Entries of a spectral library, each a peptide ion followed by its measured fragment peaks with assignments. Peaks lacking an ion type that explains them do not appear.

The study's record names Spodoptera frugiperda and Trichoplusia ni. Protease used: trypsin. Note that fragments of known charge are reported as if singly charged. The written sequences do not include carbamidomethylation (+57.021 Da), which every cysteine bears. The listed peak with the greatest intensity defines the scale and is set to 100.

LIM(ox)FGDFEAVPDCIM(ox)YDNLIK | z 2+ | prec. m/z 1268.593
(120.081 13%) [imm. F]
(147.113 7%) [y1]
(199.180 18%) [a2]
(227.175 22%) [b2]
(260.197 8%) [y2]
(320.124 9%) [internal-FGD]
(348.156 7%) [internal-FEA]
(352.133 10%) [internal-M(ox)FG]
(373.118 12%) [internal-PDC]
(374.211 49%) [b3]
(408.194 5%) [internal-IM(ox)F]
(465.219 5%) [internal-IM(ox)FG]
(467.158 40%) [internal-M(ox)FGD]
(486.202 11%) [internal-PDCI]
(487.324 18%) [y4]
(602.352 11%) [y5]
(633.234 11%) [internal-PDCIM(ox)]
(675.317 5%) [b6-H2O]
(693.331 10%) [b6]
(765.416 10%) [y6]
(796.300 10%) [internal-PDCIM(ox)Y]
(912.453 6%) [y7]
(976.473 6%) [b9-CH4SO]
(1185.561 7%) [y9]
(1333.646 100%) [y11-CH4SO]
(1397.644 62%) [y11]
(1432.713 11%) [y12-CH4SO]
(1496.711 9%) [y12]
(1503.753 13%) [y13-CH4SO]
Confidence: 99%